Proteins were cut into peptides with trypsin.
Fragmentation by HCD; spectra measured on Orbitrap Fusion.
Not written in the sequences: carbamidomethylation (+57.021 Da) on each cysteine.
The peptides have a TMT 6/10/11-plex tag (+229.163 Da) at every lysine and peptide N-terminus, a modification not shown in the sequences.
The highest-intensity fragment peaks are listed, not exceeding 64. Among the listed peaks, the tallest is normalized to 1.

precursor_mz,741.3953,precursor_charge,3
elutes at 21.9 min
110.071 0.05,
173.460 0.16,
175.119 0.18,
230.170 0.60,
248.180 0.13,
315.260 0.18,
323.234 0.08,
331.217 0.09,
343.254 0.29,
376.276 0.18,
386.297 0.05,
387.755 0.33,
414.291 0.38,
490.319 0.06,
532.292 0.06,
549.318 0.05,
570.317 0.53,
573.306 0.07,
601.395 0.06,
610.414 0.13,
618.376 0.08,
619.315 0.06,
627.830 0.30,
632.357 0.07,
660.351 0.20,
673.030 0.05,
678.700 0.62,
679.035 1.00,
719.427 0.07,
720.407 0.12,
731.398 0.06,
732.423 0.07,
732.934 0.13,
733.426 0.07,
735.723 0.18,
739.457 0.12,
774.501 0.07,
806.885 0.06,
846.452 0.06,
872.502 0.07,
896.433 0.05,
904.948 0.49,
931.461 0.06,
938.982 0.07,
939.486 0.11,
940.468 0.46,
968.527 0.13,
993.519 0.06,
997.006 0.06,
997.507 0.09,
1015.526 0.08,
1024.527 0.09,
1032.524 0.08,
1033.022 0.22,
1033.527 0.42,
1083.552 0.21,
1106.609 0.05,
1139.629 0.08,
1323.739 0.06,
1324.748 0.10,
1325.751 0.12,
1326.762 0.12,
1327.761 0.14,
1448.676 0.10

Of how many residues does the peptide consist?
It contains 15 residues.

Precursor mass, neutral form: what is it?
Using (m/z − 1.00728) × 3, the mass is 2221.164 Da.

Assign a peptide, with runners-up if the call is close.
IAPVENDN[+0.9840]SYDELKR [0.99]

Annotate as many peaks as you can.
y1+ 175.119
cleaved tag 230.170
a1+ 315.260
y3++ 323.234
b1+ 343.254
a2+ 386.297
y4++ 387.755
b2+ 414.291
y7++ 570.317
b4+ 610.414
y8-NH3++ 619.315
y8++ 627.830
precursor-NH3+++ 735.723
b5+ 739.457
y4+ 774.501
y11++ 806.885
y5-NH3+ 872.502
y13-NH3++ 896.433
y13++ 904.948
y14-H2O++ 931.461
y14++ 940.468
b7+ 968.527
b14-H2O++ 1015.526
b14++ 1024.527
b8+ 1083.552
y7+ 1139.629
b11+ 1448.676